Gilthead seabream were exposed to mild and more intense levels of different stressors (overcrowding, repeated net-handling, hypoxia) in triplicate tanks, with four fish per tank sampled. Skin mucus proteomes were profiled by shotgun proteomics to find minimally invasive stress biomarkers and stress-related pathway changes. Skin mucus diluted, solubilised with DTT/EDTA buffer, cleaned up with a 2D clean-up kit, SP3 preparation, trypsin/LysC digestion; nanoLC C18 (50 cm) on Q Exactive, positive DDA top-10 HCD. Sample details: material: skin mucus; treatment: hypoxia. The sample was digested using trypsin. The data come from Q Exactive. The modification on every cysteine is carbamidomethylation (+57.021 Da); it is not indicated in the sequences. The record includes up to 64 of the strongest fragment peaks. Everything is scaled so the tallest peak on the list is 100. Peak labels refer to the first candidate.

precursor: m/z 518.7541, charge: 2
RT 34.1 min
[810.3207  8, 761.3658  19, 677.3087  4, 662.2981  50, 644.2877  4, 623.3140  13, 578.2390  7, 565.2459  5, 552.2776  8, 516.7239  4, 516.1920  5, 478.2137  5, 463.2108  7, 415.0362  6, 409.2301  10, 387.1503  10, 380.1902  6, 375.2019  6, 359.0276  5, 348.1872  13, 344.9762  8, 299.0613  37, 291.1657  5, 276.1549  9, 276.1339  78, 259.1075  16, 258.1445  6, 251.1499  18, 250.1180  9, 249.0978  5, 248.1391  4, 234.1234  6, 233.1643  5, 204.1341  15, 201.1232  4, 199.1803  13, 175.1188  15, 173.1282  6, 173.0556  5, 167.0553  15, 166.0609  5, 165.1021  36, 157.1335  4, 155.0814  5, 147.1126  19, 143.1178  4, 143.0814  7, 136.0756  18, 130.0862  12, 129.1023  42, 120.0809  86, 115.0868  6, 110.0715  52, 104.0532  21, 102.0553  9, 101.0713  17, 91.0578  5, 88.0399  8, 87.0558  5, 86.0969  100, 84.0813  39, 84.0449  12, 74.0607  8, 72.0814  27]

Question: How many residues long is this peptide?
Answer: Residues: 9.

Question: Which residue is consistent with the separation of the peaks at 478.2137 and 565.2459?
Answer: The separation is 87.0322, consistent with serine (S) at residue mass 87.0320.

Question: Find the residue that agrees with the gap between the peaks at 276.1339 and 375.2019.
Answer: Taking the difference yields 99.0680, in agreement with valine (V), residue mass 99.0684.

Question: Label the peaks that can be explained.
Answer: 147.1126: y1+ +K; 276.1549: y2+ +E; 478.2137: y4+ +SD; 565.2459: y5+ +S; 662.2981: y6+ +P; 761.3658: y7+ +V; 276.1339: b2+ +FQ; 375.2019: b3+ +V; 129.1023: y1-H2O+; 130.0862: y1-NH3+; 258.1445: y2-H2O+; 644.2877: y6-H2O+; 259.1075: b2-NH3+; 248.1391: a2+; 387.1503: internal PSSD; 516.1920: internal PSSDE; 72.0814: immonium V; 84.0449: immonium E-H2O; 84.0813: immonium K-NH3; 88.0399: immonium D; 101.0713: immonium Q; 102.0553: immonium E; 120.0809: immonium F

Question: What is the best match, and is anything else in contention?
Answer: FQVPSSDEK (0.90)
Likely interfering peptide: LHETAAM(ox)AAQHSMVDDGSGK (4+, m/z 518.73): 204.1341: y2+; 251.1499: b2+; 291.1657: y3+; 348.1872: y4+; 380.1902: b3+; 463.2108: y5+; 552.2776: b5+; 578.2390: y6+; 623.3140: b6+; 677.3087: y7+